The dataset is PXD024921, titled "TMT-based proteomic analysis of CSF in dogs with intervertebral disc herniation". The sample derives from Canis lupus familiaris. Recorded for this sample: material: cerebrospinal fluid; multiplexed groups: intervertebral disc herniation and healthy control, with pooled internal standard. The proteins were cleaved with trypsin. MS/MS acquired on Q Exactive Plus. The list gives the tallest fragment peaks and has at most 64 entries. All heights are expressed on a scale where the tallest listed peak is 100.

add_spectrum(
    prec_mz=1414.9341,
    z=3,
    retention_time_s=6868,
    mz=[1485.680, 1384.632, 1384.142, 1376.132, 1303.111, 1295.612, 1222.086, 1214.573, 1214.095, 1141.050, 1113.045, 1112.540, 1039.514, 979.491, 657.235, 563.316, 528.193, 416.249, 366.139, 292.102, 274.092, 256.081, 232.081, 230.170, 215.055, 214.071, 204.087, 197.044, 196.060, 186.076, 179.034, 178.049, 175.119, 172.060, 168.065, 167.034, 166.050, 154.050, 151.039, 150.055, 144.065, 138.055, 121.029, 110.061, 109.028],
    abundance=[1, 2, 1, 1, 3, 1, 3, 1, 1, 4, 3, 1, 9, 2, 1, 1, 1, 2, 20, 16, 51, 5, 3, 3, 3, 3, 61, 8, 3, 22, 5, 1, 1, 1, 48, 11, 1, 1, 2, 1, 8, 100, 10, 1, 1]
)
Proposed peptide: [TMT6plex]-WFTSGLASNSSWFR with an N-glycan of about 2368 Da, composition not settled (confidence 0.90)
Precursor neutral mass: 4241.780 Da
Matched peaks: oxonium HexNAc fragment 138.055, oxonium HexNAc fragment 144.065, oxonium HexNAc-2H2O 168.065, y1 175.119, oxonium HexNAc-H2O 186.076, oxonium HexNAc 204.087, intact tag 230.170, oxonium NeuAc-H2O 274.092, oxonium NeuAc 292.102, oxonium HexHexNAc 366.139, b1 416.249, oxonium Hex2HexNAc 528.193, b2 563.316, oxonium HexHexNAcNeuAc 657.235, Y1^2 1039.514, Y1+Fuc^2 1112.540, Y1+Fuc^2 isotope 1113.045, Y2^2 1141.050, Y2+Fuc^2 1214.095, Y3^2 1222.086, y12-17 1295.612, Y4^2 1303.111, Y5^2 1384.142, Y5^2 isotope 1384.632